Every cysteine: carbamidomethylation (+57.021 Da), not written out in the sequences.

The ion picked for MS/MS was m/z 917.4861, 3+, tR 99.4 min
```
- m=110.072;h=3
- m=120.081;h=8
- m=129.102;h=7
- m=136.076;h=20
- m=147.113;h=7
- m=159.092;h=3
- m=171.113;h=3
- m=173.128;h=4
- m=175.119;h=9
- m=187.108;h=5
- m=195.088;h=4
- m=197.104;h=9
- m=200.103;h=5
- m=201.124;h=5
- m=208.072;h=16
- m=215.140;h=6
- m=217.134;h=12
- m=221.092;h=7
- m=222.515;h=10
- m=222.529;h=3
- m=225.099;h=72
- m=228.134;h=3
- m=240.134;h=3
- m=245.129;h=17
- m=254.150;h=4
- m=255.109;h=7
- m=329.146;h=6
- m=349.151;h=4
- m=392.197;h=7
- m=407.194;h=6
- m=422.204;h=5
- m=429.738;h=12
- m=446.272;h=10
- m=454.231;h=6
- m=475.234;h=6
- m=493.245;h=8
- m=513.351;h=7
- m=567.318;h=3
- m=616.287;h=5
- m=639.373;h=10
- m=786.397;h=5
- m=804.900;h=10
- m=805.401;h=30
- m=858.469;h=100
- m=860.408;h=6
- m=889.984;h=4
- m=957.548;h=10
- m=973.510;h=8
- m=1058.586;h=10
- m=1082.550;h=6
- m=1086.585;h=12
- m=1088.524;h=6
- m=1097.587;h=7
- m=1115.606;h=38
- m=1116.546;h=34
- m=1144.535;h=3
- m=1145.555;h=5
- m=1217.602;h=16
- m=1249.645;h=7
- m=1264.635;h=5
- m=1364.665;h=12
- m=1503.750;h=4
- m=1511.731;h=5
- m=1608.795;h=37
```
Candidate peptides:
* YGVSPENIILYGQSIGTVPTVDLASR with an M+1 precursor (confidence 90%)
Chemical formula: C123H197N31O40
Protein match: Alpha/beta hydrolase domain-containing protein 17C (ABHD17C, Q6PCB6)
Position in protein: 198-223
Organism: Homo sapiens
Residues whose order the peaks leave open: Y1-G2, V3-S4, P5-I8, G12-I15, T17-V18, P19-D22, L23-S25
Annotated peaks: Y immonium = 136.076; y1 = 175.119; b2 = 221.092; internal YGQ = 349.151; b4 = 407.194; y8++ = 429.738; y4 = 446.272; internal PENI = 454.231; internal PENII = 567.318; y8 = 858.469; b8 = 860.408; y10 = 1058.586; b10 = 1086.585; y11-H2O = 1097.587; y11 = 1115.606; b11 = 1249.645; b14-H2O = 1503.750

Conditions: The biological source of the sample is Homo sapiens. Sample details: material: kidney tissue; method: LC-MS/MS, Q Exactive HF. Protease used: trypsin. Fragment ions were generated by HCD.